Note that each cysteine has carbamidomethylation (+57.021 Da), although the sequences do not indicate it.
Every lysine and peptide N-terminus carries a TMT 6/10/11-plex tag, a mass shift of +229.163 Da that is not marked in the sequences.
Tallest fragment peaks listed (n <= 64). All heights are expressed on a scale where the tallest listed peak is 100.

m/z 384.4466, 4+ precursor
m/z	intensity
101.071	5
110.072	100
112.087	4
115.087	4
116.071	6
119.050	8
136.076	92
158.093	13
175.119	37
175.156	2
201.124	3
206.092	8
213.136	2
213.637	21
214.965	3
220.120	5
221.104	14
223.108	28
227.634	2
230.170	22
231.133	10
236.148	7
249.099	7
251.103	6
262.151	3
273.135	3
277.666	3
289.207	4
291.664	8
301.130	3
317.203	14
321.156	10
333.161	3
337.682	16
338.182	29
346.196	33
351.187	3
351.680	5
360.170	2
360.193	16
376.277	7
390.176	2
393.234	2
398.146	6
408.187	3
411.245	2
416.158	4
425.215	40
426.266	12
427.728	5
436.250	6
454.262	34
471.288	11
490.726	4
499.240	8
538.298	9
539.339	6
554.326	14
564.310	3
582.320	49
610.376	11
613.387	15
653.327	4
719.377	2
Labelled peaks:
  101.071 imm(Q)
  110.072 imm(H)
  112.087 imm(R-NH3)
  136.076 imm(Y)
  158.093 y(1)-NH3
  175.119 y(1)
  201.124 int. LS
  223.108 int. SY-CO
  227.634 b(2)^2
  230.170 intact tag
  251.103 int. SY
  273.135 int. HY-CO
  289.207 a(1)
  291.664 b(3)^2
  301.130 int. HY
  317.203 b(1)
  321.156 y(2)-NH3
  333.161 b(6)^3
  338.182 y(2)
  351.187 b(4)-H2O^2
  351.680 b(4)-NH3^2
  360.193 b(4)^2
  408.187 y(3)-NH3
  416.158 int. HYD
  425.215 y(3)
  426.266 a(2)
  436.250 b(2)-H2O
  454.262 b(2)
  490.726 b(6)-NH3^2
  499.240 b(6)^2
  538.298 y(4)
  554.326 a(3)
  564.310 b(3)-H2O
  582.320 b(3)
  653.327 y(5)
  719.377 b(4)
Best hit: SHQHYDLSYR
Match confidence: high, 99%
Monoisotopic mass: 1533.7527 Da
Explained intensity: 73%
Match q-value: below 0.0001
Organism: Mus musculus
Precursor neutral mass: 1533.757 Da
Order not shown by the fragments: none

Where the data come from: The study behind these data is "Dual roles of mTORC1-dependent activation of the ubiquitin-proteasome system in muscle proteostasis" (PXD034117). In terms of species, the sample is from Mus musculus. Enzymatic digestion was performed using trypsin. The instrument in this experiment was Q Exactive HF.